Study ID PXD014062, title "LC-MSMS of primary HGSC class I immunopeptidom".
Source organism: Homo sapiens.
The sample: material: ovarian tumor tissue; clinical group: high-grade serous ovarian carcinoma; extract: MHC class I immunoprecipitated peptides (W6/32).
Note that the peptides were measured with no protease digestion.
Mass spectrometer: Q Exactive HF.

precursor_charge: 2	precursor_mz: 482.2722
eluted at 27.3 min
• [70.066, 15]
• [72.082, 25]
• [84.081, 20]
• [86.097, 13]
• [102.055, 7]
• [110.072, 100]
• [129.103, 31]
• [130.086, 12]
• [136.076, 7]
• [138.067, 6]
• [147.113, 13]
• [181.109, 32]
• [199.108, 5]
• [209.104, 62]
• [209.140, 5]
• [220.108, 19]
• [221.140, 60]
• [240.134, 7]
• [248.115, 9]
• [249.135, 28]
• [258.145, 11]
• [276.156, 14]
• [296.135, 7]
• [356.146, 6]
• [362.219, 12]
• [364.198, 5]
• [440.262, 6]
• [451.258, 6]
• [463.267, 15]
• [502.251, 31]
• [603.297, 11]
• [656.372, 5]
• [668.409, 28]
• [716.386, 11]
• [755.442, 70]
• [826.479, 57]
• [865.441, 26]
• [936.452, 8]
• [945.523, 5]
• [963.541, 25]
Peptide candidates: {"HASTLKGLH": "85%"}
Monoisotopic mass: 962.5298 Da | Cleavages seen: 3 of 8 | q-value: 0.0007 | Protein: Coiled-coil domain-containing protein 92 (CCDC92, Q53HC0) | Taxon: Homo sapiens | Neutral mass: 962.530 Da
Assignments:
• [70.066, 15] <n/a>
• [72.082, 25] <n/a>
• [84.081, 20] <Imm-K-NH3>
• [86.097, 13] <Imm-L/I>
• [102.055, 7] <n/a>
• [110.072, 100] <Imm-H>
• [129.103, 31] <n/a>
• [130.086, 12] <n/a>
• [136.076, 7] <n/a>
• [138.067, 6] <y(1)-H2O>
• [147.113, 13] <n/a>
• [181.109, 32] <a(2)>
• [199.108, 5] <n/a>
• [209.104, 62] <b(2)>
• [209.140, 5] <n/a>
• [220.108, 19] <n/a>
• [221.140, 60] <n/a>
• [240.134, 7] <n/a>
• [248.115, 9] <n/a>
• [249.135, 28] <n/a>
• [258.145, 11] <n/a>
• [276.156, 14] <n/a>
• [296.135, 7] <b(3)>
• [356.146, 6] <n/a>
• [362.219, 12] <n/a>
• [364.198, 5] <n/a>
• [440.262, 6] <n/a>
• [451.258, 6] <n/a>
• [463.267, 15] <n/a>
• [502.251, 31] <n/a>
• [603.297, 11] <n/a>
• [656.372, 5] <n/a>
• [668.409, 28] <y(6)>
• [716.386, 11] <n/a>
• [755.442, 70] <y(7)>
• [826.479, 57] <y(8)>
• [865.441, 26] <n/a>
• [936.452, 8] <n/a>
• [945.523, 5] <n/a>
• [963.541, 25] <p>